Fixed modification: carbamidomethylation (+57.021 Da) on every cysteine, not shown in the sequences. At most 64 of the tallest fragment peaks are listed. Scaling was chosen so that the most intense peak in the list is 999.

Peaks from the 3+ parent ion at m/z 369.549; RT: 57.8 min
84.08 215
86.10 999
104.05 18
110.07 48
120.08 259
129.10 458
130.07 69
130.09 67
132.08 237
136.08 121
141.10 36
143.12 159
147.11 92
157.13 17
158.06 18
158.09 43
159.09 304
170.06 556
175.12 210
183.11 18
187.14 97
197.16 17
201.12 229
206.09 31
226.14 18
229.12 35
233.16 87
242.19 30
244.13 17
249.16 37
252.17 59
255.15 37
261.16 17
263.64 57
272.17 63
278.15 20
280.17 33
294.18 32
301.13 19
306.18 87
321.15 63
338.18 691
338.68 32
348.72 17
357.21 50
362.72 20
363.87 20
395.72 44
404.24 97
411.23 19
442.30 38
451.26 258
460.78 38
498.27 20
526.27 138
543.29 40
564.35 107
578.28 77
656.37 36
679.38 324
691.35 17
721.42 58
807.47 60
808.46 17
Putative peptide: WIKDLLYR - 99%
PTMs: none | Elemental formula: C54H83N13O12 | Explained intensity: 60% | Protein: Presequence protease, mitochondrial (100120144, A0A7M7G4T9) | Residues: 658-665 | Taxon: Nasonia vitripennis | Precursor neutral mass: 1105.625 Da
Matched peaks:
* 84.08 = immonium K-17
* 86.10 = immonium L/I
* 136.08 = immonium Y
* 158.09 = y1-17
* 159.09 = immonium W
* 175.12 = y1
* 201.12 = int(DL-28)
* 226.14 = y3^2
* 229.12 = int(DL)
* 242.19 = int(IK)
* 244.13 = int(KD)
* 263.64 = b4-17^2
* 272.17 = a2
* 321.15 = y2-17
* 338.18 = y2
* 357.21 = int(IKD)
* 363.87 = precursor-17^3
* 395.72 = y6-17^2
* 404.24 = y6^2
* 411.23 = b3-17
* 451.26 = y3
* 460.78 = y7^2
* 526.27 = b4-17
* 543.29 = b4
* 564.35 = y4
* 656.37 = b5
* 679.38 = y5
* 807.47 = y6

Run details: Origin (species): Nasonia vitripennis. The digest was prepared with trypsin. Acquisition was done on Q Exactive HF.